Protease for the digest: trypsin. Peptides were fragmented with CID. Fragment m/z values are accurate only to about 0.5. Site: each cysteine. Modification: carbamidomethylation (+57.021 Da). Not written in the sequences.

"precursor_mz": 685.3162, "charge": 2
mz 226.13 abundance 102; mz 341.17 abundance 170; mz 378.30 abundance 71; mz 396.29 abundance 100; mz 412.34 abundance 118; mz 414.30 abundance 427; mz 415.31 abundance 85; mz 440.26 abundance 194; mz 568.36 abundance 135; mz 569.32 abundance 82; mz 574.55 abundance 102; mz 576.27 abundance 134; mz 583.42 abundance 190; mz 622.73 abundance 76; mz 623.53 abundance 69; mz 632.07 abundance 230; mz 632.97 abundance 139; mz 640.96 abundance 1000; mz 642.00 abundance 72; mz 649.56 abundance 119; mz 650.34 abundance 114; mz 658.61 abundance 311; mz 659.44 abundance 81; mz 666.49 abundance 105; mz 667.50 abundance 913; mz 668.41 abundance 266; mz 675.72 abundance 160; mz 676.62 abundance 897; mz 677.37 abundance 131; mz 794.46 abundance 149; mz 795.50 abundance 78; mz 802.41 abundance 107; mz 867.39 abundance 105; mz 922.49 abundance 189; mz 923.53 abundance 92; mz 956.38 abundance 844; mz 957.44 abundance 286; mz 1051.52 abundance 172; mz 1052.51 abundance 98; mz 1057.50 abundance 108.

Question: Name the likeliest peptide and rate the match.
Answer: KPSTPGPEQENDA
Chance of being right: 99%

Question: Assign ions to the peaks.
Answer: {"226.13": "b2", "396.29": "b4-H2O", "414.30": "b4", "415.31": "b4 iso1", "568.36": "b6", "576.27": "y5", "583.42": "b11++", "640.96": "b12++", "676.62": "p-H2O++", "794.46": "b8", "795.50": "b8 iso1", "802.41": "y7", "922.49": "b9", "923.53": "b9 iso1", "956.38": "y9", "957.44": "y9 iso1", "1051.52": "b10", "1052.51": "b10 iso1", "1057.50": "y10"}

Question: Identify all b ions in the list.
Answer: b2, b4, b6, b8, b9, b10, b11 and b12.

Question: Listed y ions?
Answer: y5, y7, y9 and y10.

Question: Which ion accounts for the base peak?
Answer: Ion: b12++. m/z: 640.96. Corresponds to the first 12 residues (KPSTPGPEQEND), charge 2+.